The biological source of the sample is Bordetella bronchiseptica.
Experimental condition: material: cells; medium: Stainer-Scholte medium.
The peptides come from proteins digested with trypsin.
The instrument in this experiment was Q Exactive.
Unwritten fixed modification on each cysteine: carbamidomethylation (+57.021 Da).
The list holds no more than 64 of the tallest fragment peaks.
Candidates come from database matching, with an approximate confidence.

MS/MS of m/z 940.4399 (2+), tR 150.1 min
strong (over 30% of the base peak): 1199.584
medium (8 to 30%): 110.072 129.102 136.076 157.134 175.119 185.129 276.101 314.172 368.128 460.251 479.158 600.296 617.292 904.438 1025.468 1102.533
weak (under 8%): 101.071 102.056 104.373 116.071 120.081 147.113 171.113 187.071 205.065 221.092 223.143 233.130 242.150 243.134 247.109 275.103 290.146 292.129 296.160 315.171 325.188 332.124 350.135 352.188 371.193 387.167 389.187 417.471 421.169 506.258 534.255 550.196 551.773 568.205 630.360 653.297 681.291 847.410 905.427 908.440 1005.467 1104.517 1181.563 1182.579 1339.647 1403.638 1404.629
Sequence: ALEYGM[+15.9949]PPTGGCGIGIDR, 0.99
Mods: oxidation on M6
Formula: C79H126N22O27S2
Calculated monoisotopic mass: 1878.8604 Da
Mass error: +2.6 ppm
Matched intensity: 71%
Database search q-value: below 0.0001
Fragment ions: {"y1 +R": 175.12, "y2 +D": 290.15, "y4 +GI": 460.25, "y6 +GI": 630.36, "y8 +GC": 847.41, "y9 +G": 904.44, "y10 +T": 1005.47, "y11 +P": 1102.53, "y11++": 551.77, "y12 +P": 1199.58, "y12++": 600.30, "y14 +GM[+15.9949]": 1403.64, "b2 +AL": 185.13, "b3 +E": 314.17, "b5 +YG": 534.26, "b6 +M[+15.9949]": 681.29, "y12-H2O": 1181.56, "y14-CH4SO": 1339.65, "b3-H2O": 296.16, "b6-CH4SO": 617.29, "a2": 157.13, "a5": 506.26, "a6": 653.30, "prec-CH4SO++": 908.44, "internal GI": 171.11, "internal GM[+15.9949]": 205.07, "internal YG": 221.09, "internal LE": 243.13, "internal EYG-H2O": 332.12, "internal EYG": 350.14, "internal YGM[+15.9949]": 368.13, "immonium E": 102.06, "immonium Y": 136.08}